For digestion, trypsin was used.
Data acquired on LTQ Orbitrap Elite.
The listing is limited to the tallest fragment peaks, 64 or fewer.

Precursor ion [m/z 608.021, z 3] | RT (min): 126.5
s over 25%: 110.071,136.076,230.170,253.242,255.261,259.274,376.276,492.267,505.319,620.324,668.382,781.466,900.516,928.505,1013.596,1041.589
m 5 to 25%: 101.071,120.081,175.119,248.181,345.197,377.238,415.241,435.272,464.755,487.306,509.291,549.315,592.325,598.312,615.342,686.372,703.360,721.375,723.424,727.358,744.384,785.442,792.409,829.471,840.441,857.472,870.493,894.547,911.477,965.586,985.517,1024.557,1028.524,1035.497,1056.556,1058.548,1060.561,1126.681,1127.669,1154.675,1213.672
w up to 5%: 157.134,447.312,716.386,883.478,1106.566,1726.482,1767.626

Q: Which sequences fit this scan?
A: (tmt)-RNDELALLYEK(tmt)
P(correct): 0.99

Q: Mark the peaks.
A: immonium Y at 136.08, intact tag at 230.17, y1 at 376.28, b6(2+) at 464.76, y2-H2O at 487.31, y2 at 505.32, b3-NH3 at 598.31, b3 at 615.34, y3 at 668.38, a4 at 716.39, b4-NH3 at 727.36, b4 at 744.38, y4 at 781.47, a5 at 829.47, b5-NH3 at 840.44, b5 at 857.47, y5 at 894.55, a6 at 900.52, b6-NH3 at 911.48, b6 at 928.51, y6 at 965.59, a7 at 1013.60, b7-NH3 at 1024.56, b7 at 1041.59, a8 at 1126.68, b8 at 1154.68
Probable second peptide in the scan: (tmt)-FDQTAQDVHNFIR, charge 3, m/z 607.31; its peaks: y1 at 175.12, y3 at 435.27, b2 at 492.27, y4 at 549.32, b3 at 620.32, y5 at 686.37, b4 at 721.38, y6 at 785.44, b5 at 792.41, y8 at 1028.52, b7 at 1035.50